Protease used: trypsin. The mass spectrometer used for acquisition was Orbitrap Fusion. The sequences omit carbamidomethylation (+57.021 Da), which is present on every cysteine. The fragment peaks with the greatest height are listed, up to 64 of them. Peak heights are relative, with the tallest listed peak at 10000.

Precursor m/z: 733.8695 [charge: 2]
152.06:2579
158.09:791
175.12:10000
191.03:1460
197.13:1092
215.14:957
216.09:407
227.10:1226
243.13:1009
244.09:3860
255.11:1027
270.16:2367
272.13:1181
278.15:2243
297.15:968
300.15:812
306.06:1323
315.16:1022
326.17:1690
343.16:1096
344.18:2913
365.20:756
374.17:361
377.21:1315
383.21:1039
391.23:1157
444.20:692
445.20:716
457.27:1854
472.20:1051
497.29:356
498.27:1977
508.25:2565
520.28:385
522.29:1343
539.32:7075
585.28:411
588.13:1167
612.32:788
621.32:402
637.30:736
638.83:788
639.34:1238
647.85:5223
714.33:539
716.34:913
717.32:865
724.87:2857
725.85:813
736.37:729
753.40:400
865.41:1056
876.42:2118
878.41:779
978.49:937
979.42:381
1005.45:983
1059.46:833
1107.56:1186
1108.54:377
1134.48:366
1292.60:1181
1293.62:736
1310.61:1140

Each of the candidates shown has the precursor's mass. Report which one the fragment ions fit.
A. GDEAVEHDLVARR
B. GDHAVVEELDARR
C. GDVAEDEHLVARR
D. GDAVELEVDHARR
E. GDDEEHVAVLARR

Result: D, GDAVELEVDHARR. Counting the matched b and y ions gives 5 for A, 3 for B, 6 for C, 13 for D and 3 for E.

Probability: 99%
Peak labels:
- 158.09: y(1)-NH3
- 175.12: y(1)
- 215.14: internal EL-CO
- 243.13: internal EL
- 244.09: b(3)
- 300.15: internal AVE
- 343.16: b(4)
- 377.21: y(6)^2
- 472.20: b(5)
- 498.27: y(8)^2
- 522.29: y(4)-NH3
- 539.32: y(4)
- 585.28: b(6)
- 612.32: y(10)^2
- 638.83: y(11)-H2O^2
- 639.34: y(11)-NH3^2
- 647.85: y(11)^2
- 714.33: b(7)
- 724.87: parent-H2O^2
- 753.40: y(6)
- 865.41: y(7)-NH3
- 978.49: y(8)-NH3
- 1107.56: y(9)-NH3
- 1292.60: b(12)